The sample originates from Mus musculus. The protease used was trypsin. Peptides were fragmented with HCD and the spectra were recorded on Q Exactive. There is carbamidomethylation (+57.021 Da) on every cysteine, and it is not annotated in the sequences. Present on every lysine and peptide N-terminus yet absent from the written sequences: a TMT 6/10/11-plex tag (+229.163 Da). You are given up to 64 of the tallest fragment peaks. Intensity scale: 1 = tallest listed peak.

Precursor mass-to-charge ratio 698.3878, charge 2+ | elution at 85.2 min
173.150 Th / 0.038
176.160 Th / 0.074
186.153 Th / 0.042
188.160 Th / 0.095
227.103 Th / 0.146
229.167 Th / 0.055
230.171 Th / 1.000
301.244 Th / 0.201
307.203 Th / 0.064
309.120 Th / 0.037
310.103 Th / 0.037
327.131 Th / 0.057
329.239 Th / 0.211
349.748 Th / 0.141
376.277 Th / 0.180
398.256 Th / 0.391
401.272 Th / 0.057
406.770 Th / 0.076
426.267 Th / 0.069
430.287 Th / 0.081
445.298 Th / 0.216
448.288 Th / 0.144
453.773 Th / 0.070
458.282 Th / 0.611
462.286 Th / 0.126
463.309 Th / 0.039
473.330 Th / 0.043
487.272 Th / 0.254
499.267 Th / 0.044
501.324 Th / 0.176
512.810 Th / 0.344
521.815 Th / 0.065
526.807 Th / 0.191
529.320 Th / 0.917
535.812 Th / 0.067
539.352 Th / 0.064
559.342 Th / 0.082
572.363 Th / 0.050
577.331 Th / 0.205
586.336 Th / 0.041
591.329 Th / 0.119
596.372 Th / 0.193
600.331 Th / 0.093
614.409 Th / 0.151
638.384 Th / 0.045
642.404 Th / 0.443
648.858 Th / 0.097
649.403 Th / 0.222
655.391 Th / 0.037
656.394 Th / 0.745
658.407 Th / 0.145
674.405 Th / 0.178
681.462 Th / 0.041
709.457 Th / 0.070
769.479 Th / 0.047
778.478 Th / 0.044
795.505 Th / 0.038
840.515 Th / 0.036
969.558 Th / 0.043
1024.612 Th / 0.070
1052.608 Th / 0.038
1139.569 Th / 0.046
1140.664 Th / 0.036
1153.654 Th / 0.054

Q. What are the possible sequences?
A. VEAIPNS(+79.97)K
Estimated confidence: 99%
Not ruled out: none in contention

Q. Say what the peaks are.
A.
whole tag: 230.171
a1: 301.244
b1: 329.239
y1: 376.277
a2: 430.287
y2-H3PO4: 445.298
b2: 458.282
a3: 501.324
b3: 529.320
y3-H3PO4: 559.342
a4: 614.409
b4: 642.404
p-H3PO4^2: 649.403
y4-H3PO4: 656.394
y5-H3PO4: 769.479
y6-H3PO4: 840.515
y7-H3PO4: 969.558

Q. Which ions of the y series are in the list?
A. y1.